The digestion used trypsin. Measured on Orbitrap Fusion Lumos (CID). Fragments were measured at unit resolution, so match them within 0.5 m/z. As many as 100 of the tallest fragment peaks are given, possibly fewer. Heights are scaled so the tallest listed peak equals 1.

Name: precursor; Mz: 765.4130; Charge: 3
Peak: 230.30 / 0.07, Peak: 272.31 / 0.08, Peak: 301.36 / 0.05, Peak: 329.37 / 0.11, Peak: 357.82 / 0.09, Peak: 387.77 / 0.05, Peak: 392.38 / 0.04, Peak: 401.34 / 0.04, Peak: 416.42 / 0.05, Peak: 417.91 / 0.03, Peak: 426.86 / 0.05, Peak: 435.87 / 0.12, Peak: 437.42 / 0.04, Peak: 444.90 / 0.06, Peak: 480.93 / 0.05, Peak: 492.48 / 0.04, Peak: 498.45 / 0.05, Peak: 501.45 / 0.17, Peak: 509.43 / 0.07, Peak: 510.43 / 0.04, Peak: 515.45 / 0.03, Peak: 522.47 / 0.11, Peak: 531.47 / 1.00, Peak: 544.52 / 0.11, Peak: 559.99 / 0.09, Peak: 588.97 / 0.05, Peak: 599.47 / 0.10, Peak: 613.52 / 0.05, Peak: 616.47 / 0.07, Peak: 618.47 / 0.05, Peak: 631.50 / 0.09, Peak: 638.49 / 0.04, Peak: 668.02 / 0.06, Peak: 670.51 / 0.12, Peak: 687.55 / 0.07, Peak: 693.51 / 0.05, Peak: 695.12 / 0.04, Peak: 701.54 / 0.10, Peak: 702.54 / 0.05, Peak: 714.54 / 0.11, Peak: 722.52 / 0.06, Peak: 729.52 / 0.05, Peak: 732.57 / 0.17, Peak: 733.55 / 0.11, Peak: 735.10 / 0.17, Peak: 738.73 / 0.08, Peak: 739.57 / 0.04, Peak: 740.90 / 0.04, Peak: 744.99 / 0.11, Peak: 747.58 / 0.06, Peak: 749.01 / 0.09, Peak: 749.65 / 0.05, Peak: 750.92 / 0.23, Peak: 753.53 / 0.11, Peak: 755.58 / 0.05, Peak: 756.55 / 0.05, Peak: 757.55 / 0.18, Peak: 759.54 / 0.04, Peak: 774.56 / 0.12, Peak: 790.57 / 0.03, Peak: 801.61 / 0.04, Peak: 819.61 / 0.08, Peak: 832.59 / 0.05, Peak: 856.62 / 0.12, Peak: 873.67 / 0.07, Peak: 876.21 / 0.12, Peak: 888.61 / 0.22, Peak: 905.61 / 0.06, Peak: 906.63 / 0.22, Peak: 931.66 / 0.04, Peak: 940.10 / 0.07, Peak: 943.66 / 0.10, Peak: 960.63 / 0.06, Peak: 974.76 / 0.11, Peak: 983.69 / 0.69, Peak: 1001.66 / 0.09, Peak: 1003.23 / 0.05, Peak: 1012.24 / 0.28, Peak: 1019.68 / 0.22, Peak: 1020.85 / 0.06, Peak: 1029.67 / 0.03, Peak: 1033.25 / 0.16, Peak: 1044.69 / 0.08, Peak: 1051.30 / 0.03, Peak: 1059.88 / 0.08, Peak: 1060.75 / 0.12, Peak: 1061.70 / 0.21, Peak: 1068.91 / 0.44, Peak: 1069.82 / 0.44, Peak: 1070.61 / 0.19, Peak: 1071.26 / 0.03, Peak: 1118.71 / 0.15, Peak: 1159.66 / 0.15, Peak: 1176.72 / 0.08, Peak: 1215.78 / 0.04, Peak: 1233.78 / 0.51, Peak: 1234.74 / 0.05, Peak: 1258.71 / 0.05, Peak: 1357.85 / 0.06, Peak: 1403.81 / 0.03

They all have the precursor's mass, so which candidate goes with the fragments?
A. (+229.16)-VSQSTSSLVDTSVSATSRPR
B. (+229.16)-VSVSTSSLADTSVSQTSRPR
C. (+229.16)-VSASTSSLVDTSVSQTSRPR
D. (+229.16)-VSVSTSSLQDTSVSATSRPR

Choose A, (+229.16)-VSQSTSSLVDTSVSATSRPR. b and y ions matched: 33 for A, 16 for B, 15 for C and 23 for D.

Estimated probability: 0.99
Peaks accounted for: 272.31 -> y2; 301.36 -> a1; 329.37 -> b1; 416.42 -> b2; 437.42 -> y8^2; 480.93 -> y9^2; 515.45 -> y4; 531.47 -> y10^2; 544.52 -> b3; 559.99 -> b9^2; 588.97 -> y11^2; 599.47 -> y5-NH3; 613.52 -> b4-H2O; 616.47 -> y5; 631.50 -> b4; 638.49 -> y12^2; 668.02 -> b11^2; 670.51 -> y6-NH3; 687.55 -> y6; 695.12 -> y13^2; 714.54 -> b5-H2O; 732.57 -> b5; 738.73 -> y14^2; 756.55 -> y7-H2O; 757.55 -> y7-NH3; 774.56 -> y7; 801.61 -> b6-H2O; 819.61 -> b6; 832.59 -> y16^2; 856.62 -> y8-NH3; 873.67 -> y8; 876.21 -> y17^2; 888.61 -> b7-H2O; 906.63 -> b7; 940.10 -> y18^2; 943.66 -> y9-NH3; 960.63 -> y9; 974.76 -> y19-H2O^2; 983.69 -> y19^2; 1001.66 -> b8-H2O; 1012.24 -> b18^2; 1019.68 -> b8; 1020.85 -> b8+i; 1044.69 -> y10-NH3; 1060.75 -> b19^2; 1061.70 -> y10; 1118.71 -> b9; 1159.66 -> y11-NH3; 1176.72 -> y11; 1215.78 -> b10-H2O; 1233.78 -> b10; 1234.74 -> b10+i; 1258.71 -> y12-NH3; 1403.81 -> b12-H2O